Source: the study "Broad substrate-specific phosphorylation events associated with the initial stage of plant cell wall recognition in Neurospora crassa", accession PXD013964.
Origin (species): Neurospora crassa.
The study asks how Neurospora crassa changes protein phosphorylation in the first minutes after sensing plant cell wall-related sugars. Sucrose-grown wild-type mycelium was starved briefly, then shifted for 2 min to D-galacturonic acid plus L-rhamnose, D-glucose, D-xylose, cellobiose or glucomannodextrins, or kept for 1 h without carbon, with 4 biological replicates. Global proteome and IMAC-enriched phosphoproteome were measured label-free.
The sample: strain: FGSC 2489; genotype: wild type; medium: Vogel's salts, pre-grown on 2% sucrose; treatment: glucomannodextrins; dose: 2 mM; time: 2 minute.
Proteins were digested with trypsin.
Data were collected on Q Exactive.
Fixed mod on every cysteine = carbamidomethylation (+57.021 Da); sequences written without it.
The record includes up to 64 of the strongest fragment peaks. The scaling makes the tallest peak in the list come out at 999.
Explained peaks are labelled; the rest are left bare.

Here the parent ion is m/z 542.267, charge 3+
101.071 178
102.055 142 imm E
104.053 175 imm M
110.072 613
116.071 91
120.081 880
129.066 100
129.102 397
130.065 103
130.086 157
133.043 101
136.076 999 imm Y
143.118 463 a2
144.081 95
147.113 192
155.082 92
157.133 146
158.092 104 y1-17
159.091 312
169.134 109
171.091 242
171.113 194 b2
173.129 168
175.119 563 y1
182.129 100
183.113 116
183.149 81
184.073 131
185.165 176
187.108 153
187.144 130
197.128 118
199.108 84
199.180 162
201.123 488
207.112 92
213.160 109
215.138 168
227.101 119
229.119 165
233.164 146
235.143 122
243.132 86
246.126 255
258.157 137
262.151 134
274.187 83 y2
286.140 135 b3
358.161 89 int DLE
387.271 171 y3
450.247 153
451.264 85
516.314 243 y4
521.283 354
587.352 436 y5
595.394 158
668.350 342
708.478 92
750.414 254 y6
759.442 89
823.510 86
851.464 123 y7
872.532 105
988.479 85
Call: AVDLEDMTYAEIVR [0.99]
Modifications: none | Molecular formula: C70H113N17O25S | Intensity explained: 32% | Cleavages seen: 9 of 13 | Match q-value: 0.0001 | Protein's organism: Neurospora crassa | Neutral mass: 1623.779 Da